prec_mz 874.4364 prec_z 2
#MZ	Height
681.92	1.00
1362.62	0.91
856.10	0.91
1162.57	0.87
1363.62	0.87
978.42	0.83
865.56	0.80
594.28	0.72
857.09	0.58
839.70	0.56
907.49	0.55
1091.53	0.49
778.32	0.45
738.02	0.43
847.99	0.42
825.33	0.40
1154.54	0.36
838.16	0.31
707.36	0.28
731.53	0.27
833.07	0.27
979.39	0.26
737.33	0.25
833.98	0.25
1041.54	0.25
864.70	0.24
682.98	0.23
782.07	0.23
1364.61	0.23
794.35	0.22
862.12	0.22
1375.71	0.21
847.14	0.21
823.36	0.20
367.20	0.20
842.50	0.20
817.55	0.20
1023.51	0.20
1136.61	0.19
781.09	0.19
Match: IGSDGGVALAEALGTC(+57.02)TR
Reliability: very high, 99%
Molecular formula: C71H122N22O27S; Calculated monoisotopic mass: 1746.8570 Da; Precursor error: +0.7 ppm; Bonds covered: 8 of 17; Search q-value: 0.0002; Observed mass: 1746.858 Da; Stretches of unproven order: I1-D4, G5-V7, G14-R18
Peak annotations:
  1162.57 y11
  978.42 y9
  865.56 prec-H2O++
  594.28 y5
  907.49 y8
  1091.53 y10
  778.32 y7
  1154.54 b13
  707.36 y6
  979.39 y9 iso1
  1041.54 b12
  1375.71 y14
  823.36 b10-H2O
  1023.51 b12-H2O
  1136.61 b13-H2O

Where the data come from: Proteins were cut into peptides with trypsin. Fragmentation was done with CID. Expect fragment mass errors of up to 0.5 m/z.